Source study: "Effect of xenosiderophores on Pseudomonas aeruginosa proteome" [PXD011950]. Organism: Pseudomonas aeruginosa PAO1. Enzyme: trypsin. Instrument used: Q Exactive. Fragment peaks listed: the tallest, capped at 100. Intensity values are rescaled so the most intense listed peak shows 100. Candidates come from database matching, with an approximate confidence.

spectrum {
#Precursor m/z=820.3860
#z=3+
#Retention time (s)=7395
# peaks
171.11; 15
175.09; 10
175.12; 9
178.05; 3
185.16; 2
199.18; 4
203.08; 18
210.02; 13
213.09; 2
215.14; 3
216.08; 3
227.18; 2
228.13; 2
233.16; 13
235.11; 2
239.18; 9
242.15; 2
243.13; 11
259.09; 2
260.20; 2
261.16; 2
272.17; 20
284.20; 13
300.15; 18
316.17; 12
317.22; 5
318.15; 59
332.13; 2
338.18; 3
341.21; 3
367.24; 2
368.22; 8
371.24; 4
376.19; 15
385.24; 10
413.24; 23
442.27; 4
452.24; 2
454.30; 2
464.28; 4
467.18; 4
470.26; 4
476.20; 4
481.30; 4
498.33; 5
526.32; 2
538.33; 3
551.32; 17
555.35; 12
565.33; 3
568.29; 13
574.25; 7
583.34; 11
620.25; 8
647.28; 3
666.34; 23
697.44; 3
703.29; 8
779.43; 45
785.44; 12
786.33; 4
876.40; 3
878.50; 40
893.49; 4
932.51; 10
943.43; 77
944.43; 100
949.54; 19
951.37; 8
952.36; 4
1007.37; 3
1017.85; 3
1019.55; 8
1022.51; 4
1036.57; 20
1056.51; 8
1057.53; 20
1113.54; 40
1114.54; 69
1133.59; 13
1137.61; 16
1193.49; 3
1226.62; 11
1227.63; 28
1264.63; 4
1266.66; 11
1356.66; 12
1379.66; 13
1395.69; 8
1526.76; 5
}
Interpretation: AMIC(cam)GSPSM(ox)LEETSAVLDSFGLK (0.99)
Mass error: -2.8 ppm
Matched intensity: 29%
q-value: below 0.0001
Protein match: Ferredoxin--NADP reductase (fpr, Q9HYK7)
Location: 216-238
Explained peaks:
m/z 260.20: y2
m/z 317.22: y3
m/z 464.28: y4
m/z 551.32: y5
m/z 666.34: y6
m/z 779.43: y7
m/z 878.50: y8
m/z 949.54: y9
m/z 1036.57: y10
m/z 1137.61: y11
m/z 1266.66: y12
m/z 1395.69: y13
m/z 203.08: b2
m/z 316.17: b3
m/z 476.20: b4
m/z 620.25: b6
m/z 951.37: b9
m/z 1193.49: b11
m/z 932.51: y9-NH3
m/z 1019.55: y10-NH3
m/z 786.33: b8-H2O
m/z 175.09: a2
m/z 284.20: internal AVL
m/z 332.13: internal PSM(ox)
m/z 574.25: internal PSM(ox)LE
m/z 703.29: internal PSM(ox)LEE